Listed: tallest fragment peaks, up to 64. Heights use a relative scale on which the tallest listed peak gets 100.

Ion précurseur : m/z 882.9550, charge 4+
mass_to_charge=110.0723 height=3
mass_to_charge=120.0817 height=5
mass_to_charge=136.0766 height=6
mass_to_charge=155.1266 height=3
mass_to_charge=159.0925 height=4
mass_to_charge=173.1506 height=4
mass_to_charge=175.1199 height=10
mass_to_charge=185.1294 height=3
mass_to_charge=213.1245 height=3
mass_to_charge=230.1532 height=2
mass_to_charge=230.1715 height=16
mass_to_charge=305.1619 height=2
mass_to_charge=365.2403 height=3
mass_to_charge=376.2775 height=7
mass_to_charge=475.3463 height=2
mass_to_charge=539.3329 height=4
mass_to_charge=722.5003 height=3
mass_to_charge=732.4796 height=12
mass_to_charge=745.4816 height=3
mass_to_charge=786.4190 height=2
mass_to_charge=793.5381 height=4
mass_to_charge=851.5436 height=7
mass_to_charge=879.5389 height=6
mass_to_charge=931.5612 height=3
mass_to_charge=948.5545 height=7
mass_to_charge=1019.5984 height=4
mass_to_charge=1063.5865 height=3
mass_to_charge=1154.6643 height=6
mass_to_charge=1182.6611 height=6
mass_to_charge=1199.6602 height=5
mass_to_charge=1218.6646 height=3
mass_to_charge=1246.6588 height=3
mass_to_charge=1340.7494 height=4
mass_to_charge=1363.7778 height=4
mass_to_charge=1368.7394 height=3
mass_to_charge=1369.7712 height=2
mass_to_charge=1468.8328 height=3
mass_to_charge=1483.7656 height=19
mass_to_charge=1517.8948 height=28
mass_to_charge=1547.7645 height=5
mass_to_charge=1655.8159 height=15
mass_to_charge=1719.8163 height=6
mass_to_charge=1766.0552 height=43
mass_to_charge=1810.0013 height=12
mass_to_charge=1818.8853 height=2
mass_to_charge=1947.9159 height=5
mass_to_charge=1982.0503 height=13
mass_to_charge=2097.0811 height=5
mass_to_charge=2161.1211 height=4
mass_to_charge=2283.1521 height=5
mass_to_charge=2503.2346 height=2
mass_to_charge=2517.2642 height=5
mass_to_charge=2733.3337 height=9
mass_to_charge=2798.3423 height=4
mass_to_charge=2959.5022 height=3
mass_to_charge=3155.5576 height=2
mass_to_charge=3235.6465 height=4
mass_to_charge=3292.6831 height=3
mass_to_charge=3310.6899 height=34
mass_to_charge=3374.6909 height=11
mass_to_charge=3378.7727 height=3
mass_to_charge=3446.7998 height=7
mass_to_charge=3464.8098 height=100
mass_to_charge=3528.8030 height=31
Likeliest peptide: (tmt)-YK(tmt)EM(ox)GYWDGDYEPK(tmt)DTDLLALFR
Confidence: 0.99
Precursor error: +0.5 ppm
Explained intensity: 49%
Backbone bonds with an ion: 11 of 22
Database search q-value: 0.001
Neutral mass: 3527.791 Da
Stretches of unproven order: Y1-E3, G5-Y6, G9-D10, Y11-E12, P13-K14, T16-D17, L18-F22
Marked peaks:
y1 175.1199
y6 732.4796
y8 948.5545
y9 1063.5865
y11 1517.8948
y13 1810.0013
y15 1982.0503
y16 2097.0811
y17 2283.1521
y19 2503.2346
b3 879.5389
b6 1246.6588
b8 1547.7645
b10 1719.8163
y2-NH3 305.1619
b5-CH4SO 1019.5984
b6-CH4SO 1182.6611
b7-CH4SO 1368.7394
b8-CH4SO 1483.7656
b10-CH4SO 1655.8159
b11-CH4SO 1818.8853
b12-CH4SO 1947.9159
b15-CH4SO 2517.2642
b17-CH4SO 2733.3337
b19-CH4SO 2959.5022
a1 365.2403
a2 722.5003
a3 851.5436
a6 1218.6646
precursor 3528.8030
internal PK(tmt)DTD 786.4190
imm. F 120.0817
imm. Y 136.0766
imm. W 159.0925
whole tag 230.1715

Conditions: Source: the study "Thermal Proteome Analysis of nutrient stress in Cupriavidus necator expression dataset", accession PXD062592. Organism: Cupriavidus necator H16. Conditions of this sample: strain: H16; material: cells. Proteolysis was carried out with trypsin. Instrument of acquisition: Q Exactive. Fragments with a clear isotope pattern were recalculated as singly charged ions.